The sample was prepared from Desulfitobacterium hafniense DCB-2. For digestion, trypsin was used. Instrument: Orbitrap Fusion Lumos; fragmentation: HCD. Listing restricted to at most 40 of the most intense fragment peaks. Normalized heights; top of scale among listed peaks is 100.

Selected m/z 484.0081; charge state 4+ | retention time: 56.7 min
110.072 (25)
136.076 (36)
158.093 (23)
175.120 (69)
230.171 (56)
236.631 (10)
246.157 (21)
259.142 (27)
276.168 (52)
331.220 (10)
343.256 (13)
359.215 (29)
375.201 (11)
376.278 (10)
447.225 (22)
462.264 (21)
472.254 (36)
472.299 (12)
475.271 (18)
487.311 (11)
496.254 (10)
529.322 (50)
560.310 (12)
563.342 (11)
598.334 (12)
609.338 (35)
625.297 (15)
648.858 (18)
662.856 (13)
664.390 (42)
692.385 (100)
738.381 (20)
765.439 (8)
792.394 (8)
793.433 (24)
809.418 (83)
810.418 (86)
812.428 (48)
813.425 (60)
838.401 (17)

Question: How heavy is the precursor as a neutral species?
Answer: 1932.003 Da, found by subtracting 1.00728 from the m/z and multiplying the difference by 4.

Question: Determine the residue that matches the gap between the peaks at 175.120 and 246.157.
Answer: The match is alanine (A): gap 71.037, residue mass 71.037.

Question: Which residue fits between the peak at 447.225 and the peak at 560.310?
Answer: The difference is 113.085, which corresponds to leucine or isoleucine (L/I), residue mass 113.084.

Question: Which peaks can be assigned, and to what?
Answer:
y1: 175.120
whole tag: 230.171
immonium Y: 136.076
y4: 472.254
immonium H: 110.072
y1-NH3: 158.093
b2: 447.225
y2: 246.157
b5: 838.401
b7++: 662.856
b3: 560.310
b6++: 598.334
y3: 375.201
y4++: 236.631

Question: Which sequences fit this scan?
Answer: [TMT6plex]-GC[Carbamidomethyl]LYDK[TMT6plex]EHPEAR [confident]